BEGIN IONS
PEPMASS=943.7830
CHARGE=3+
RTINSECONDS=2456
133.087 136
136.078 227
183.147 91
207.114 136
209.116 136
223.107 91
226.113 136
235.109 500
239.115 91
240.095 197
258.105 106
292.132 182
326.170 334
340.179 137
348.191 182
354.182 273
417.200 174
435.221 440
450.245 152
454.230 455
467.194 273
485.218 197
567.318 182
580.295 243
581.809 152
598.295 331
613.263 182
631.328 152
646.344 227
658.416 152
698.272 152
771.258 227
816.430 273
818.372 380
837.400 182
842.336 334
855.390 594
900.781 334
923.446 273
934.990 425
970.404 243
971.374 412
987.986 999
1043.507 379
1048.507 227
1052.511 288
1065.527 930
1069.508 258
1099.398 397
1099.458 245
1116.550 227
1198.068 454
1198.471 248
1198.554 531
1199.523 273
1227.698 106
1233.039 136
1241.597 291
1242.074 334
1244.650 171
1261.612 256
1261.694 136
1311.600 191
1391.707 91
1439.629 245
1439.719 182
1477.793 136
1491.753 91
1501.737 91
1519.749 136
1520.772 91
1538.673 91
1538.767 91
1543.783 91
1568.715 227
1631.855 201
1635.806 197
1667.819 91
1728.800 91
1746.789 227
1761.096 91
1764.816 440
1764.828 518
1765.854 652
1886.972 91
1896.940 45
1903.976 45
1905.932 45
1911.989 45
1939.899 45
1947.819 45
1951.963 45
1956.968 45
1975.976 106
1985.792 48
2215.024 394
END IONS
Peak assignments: 771.258 -> y4, 971.374 -> y6 +SL, 1099.458 -> y7 +Q, 1311.600 -> y9 +LV, 1439.629 -> y10 +Q, 1568.715 -> y11 +E, 1764.816 -> y13 +PV, 987.986 -> y15^2+ +PI, 1052.511 -> y16^2+ +E, 1116.550 -> y17^2+ +Q, 1198.068 -> y18^2+ +Y, 1241.597 -> y19^2+ +S, 235.109 -> b2 +YA, 348.191 -> b3 +L, 435.221 -> b4 +S, 598.295 -> b5 +Y, 855.390 -> b7 +QE, 1065.527 -> b9 +PI, 1631.855 -> b14, 1746.789 -> y13-H2O, 1956.968 -> y15-H2O, 1043.507 -> y16-H2O^2+, 2215.024 -> y17-NH3, 1048.507 -> b9-NH3, 1244.650 -> b11-NH3, 1501.737 -> b13-NH3, 207.114 -> a2, 292.132 -> internal-YQ, 326.170 -> internal-PVE, 454.230 -> internal-PVEQ, 567.318 -> internal-PVEQL, 136.078 -> imm(Y)
Best match: YALSYQEPIPVEQLVQSLC(gsh)DTK, highly likely
Modifications: glutathionylation on C19 | Chemical formula: C123H193N29O43S2 | Monoisotopic mass: 2828.3248 Da | Bonds covered: 14 of 21 | Residues whose order the peaks leave open: Y1-A2, P8-I9, P10-V11, S17-L18, C19-K22

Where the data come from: The study asks how after-ripening, which reduces grain dormancy, changes phosphosignaling in barley embryos during water imbibition. Freshly harvested and after-ripened half-grains were imbibed for 0, 1, 3 and 10 h, and the phosphoproteomes of the dissected embryos were compared. Sample details: organism: Hordeum vulgare; strain: Golden Promise; material: embryo; extract: phosphopeptide enrichment (HAMMOC, titania). Digestion enzyme: trypsin. The instrument in this experiment was TripleTOF 5600.